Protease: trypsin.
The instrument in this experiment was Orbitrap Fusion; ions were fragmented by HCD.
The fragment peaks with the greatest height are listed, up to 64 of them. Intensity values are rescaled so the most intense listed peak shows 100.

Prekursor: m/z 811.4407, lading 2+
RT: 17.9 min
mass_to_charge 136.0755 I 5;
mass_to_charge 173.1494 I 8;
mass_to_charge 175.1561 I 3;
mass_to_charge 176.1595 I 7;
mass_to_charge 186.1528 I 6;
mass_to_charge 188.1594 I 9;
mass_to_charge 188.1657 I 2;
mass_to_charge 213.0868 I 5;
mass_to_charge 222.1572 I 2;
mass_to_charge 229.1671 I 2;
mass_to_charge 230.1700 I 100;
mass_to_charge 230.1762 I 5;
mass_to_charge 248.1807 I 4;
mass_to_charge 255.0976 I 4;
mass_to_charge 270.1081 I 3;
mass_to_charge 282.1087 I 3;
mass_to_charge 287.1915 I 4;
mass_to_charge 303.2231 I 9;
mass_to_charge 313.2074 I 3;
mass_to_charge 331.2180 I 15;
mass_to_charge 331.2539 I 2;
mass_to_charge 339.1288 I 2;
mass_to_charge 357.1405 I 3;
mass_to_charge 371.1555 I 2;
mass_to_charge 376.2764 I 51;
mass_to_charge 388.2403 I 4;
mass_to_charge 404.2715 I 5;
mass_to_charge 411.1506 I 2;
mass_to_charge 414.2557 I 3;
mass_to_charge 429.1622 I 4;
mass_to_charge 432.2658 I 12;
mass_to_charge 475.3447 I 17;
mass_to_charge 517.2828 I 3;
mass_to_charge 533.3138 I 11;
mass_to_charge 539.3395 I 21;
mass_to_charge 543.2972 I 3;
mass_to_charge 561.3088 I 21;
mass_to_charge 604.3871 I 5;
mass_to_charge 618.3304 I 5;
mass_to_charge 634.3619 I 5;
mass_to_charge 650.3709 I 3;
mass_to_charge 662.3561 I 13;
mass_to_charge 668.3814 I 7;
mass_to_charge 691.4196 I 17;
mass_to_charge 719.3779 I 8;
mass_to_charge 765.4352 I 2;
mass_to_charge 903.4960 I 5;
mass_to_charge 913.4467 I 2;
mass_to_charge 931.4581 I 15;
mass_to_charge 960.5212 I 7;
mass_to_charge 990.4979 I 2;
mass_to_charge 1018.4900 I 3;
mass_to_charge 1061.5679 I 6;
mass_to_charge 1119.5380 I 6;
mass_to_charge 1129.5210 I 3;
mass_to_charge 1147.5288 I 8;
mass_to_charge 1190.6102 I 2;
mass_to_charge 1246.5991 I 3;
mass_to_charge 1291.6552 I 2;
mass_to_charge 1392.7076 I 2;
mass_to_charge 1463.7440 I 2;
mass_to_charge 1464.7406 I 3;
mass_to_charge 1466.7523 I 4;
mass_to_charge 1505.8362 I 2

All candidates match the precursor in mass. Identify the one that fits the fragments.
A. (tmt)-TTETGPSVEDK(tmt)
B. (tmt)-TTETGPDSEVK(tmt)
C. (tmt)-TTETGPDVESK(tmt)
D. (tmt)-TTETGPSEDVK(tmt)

The answer is (tmt)-TTETGPDSEVK(tmt), option B.

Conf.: near certain
Fragment annotation: 230.1700 cleaved tag, 376.2764 y(1)+, 561.3088 b(3)+, 475.3447 y(2)+, 691.4196 y(4)+, 331.2180 b(1)+, 931.4581 b(7)+, 662.3561 b(4)+, 432.2658 b(2)+, 533.3138 a(3)+, 303.2231 a(1)+, 719.3779 b(5)+, 1147.5288 b(9)+, 960.5212 y(7)+, 1061.5679 y(8)+, 1119.5380 a(9)+, 634.3619 a(4)+, 404.2715 a(2)+, 903.4960 y(6)+, 604.3871 y(3)+, 213.0868 int PD, 429.1622 int PDSE, 270.1081 int GPD, 357.1405 int GPDS, 1018.4900 b(8)+, 543.2972 b(3)-H2O+, 414.2557 b(2)-H2O+, 1246.5991 b(10)+, 1129.5210 b(9)-H2O+, 1291.6552 y(10)+, 1190.6102 y(9)+, 371.1555 int TGPD, 990.4979 a(8)+, 913.4467 b(7)-H2O+